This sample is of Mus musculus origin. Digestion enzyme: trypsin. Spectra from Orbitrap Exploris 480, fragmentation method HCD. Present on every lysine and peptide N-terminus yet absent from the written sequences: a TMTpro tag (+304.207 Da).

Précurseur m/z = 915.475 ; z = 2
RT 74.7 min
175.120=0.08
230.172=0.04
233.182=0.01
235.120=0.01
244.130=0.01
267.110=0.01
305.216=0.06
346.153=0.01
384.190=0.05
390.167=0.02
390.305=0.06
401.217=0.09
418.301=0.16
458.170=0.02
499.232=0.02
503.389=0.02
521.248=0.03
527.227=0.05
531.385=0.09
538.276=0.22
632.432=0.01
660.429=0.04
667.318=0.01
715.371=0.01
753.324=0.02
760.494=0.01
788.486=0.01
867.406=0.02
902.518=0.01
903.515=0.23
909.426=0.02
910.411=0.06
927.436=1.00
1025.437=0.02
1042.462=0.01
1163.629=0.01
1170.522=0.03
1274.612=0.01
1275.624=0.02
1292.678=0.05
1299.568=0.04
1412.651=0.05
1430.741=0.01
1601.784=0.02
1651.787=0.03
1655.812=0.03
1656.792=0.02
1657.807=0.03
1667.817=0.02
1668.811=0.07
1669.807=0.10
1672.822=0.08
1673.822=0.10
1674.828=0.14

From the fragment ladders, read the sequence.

For precursor m/z 915.475 and charge 2+: neutral mass 1828.935 Da.

Beginning at water plus a proton (19.018), read the y ions from the C-terminus:
y1 175.120: +156.102 = R
y3 401.217: +226.097 = a gap that may be E + P (this step gives no order)
y4 538.276: +137.059 = H
y5 667.318: +129.042 = E
y7 927.436: +260.118 = a gap that may be L/I + M(+15.99), or P + Y (this step gives no order)
y8 1042.462: +115.026 = D
y9 1170.522: +128.060 = Q
y10 1299.568: +129.046 = E
y11 1412.651: +113.083 = L/I
Delta mass, final y ion to intact peptide (MH+): 417.29 = L/I with the terminal +304.21

b ladder as read from the N-terminus, with a proton (1.007) as the base:
b1 418.301: +417.294 = L/I with the terminal +304.21
b2 531.385: +113.084 = L/I
b3 660.429: +129.044 = E
b4 788.486: +128.057 = Q
b5 903.515: +115.029 = D
b7 1163.629: +260.114 = a gap that may be L/I + M(+15.99), or P + Y (this step gives no order)
b8 1292.678: +129.049 = E

The steps fix LLEQD[260.114]EH[226.097]R, where a mass stands for residues that they leave open. Leu and Ile weigh the same, so both are written L.

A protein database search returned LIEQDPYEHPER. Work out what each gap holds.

260.114 = PY (calculated 260.116)
226.097 = PE (calculated 226.095)
Its calculated mass is 1828.928 Da, and the precursor gives 1828.935.

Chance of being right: 0.99
Identified fragments: {"175.12": "y1+", "235.12": "internal HP", "267.11": "internal EH", "305.22": "tag ion", "384.19": "y3-NH3+", "390.17": "internal PYE", "390.31": "a1+", "401.22": "y3+", "418.30": "b1+", "503.39": "a2+", "521.25": "y4-NH3+", "527.23": "internal PYEH", "531.39": "b2+", "538.28": "y4+", "632.43": "a3+", "660.43": "b3+", "667.32": "y5+", "715.37": "b9++", "753.32": "internal PYEHPE", "760.49": "a4+", "788.49": "b4+", "903.52": "b5+", "909.43": "y7-H2O+", "910.41": "y7-NH3+", "927.44": "y7+", "1025.44": "y8-NH3+", "1042.46": "y8+", "1163.63": "b7+", "1170.52": "y9+", "1292.68": "b8+", "1299.57": "y10+", "1412.65": "y11+"}